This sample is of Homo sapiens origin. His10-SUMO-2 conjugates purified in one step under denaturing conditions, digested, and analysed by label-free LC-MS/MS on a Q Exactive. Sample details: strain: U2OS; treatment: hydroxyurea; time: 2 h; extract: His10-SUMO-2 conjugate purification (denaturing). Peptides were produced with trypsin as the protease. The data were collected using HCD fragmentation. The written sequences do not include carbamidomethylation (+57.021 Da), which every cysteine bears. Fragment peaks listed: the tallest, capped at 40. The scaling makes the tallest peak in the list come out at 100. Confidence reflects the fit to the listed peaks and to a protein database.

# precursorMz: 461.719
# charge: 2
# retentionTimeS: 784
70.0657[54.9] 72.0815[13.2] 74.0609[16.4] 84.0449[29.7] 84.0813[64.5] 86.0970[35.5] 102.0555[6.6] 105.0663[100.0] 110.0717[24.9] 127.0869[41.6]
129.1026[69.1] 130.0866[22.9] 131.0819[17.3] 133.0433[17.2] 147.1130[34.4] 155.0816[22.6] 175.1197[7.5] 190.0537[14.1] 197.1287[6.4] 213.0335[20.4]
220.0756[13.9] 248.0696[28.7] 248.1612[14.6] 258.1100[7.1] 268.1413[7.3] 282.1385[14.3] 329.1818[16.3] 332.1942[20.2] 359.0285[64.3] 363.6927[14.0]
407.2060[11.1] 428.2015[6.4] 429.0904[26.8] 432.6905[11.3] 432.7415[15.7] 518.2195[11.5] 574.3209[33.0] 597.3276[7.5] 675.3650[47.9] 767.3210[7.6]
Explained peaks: 147.1130 (y1+), 332.1942 (y4+), 574.3209 (y6+), 675.3650 (y7+), 248.0696 (b2+), 129.1026 (y1-H2O+), 130.0866 (y1-NH3+), 329.1818 (y7-H2O++), 220.0756 (a2+), 74.0609 (T immonium), 84.0449 (E-H2O immonium), 84.0813 (K-NH3 immonium), 86.0970 (L/I immonium), 102.0555 (E immonium), 133.0433 (C(cam) immonium)
Best hit: SCTLEGGAK (0.98)
Backbone bonds with an ion: 4 of 8 | Protein's organism: Homo sapiens